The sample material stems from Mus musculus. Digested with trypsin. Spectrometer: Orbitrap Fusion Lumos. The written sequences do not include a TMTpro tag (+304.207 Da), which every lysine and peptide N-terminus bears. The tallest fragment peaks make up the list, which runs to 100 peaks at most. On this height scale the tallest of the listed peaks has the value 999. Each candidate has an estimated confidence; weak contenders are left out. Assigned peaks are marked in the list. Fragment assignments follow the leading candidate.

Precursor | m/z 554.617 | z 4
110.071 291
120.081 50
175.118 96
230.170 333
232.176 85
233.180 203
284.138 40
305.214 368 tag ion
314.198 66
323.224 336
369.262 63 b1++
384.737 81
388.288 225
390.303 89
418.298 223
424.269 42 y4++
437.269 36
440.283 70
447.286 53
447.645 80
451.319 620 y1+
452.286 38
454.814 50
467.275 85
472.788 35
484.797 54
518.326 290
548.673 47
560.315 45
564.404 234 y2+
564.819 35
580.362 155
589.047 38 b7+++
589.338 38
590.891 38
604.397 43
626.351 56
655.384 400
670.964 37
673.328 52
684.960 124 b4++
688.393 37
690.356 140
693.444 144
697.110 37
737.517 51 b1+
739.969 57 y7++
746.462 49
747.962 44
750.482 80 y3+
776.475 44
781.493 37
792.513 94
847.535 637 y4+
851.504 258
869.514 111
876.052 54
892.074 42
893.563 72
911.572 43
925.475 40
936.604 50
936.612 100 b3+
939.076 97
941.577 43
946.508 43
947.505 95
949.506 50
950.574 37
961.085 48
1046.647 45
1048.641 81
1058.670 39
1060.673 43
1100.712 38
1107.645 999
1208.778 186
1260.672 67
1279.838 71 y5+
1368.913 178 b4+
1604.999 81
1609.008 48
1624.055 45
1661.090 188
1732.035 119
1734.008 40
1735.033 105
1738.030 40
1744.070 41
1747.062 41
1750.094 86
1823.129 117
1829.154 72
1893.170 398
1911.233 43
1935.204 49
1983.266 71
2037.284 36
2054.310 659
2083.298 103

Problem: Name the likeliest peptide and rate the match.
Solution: KAQKPWLK, probability 0.99